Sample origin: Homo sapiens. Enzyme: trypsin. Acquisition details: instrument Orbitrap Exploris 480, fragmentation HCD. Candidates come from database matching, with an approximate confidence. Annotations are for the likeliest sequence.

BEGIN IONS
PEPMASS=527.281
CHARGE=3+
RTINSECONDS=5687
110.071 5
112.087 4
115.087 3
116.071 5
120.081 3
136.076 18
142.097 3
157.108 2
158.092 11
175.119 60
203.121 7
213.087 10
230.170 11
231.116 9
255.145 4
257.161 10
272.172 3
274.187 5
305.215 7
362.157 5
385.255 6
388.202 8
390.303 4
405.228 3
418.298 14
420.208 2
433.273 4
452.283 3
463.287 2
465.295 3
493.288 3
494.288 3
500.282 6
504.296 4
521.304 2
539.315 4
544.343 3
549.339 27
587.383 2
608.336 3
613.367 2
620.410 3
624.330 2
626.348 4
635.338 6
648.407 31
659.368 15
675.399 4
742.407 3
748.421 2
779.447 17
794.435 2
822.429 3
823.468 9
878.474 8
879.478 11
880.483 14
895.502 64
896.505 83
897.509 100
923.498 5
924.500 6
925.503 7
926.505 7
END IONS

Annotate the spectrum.
y1 (175.119), y2 (272.172), y3 (385.255), y4 (500.282), y5 (613.367), y6 (742.407), b1 (452.283), b2 (539.315), b3 (626.348), y1-H2O (157.108), y1-NH3 (158.092), y2-NH3 (255.145), b2-H2O (521.304), b3-H2O (608.336), R-NH3 immonium (112.087), F immonium (120.081), intact tag (305.215)

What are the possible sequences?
{"[TMTpro]-FSSPDEIDLPR": "very strong"}

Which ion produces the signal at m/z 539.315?
mz=539.315; ion=b2; description=the first 2 residues (FS), charge 1+

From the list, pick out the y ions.
y1, y2, y3, y4, y5 and y6.

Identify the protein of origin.
Transport and Golgi organization protein 1 homolog (MIA3, Q5JRA6), residues 632 to 642.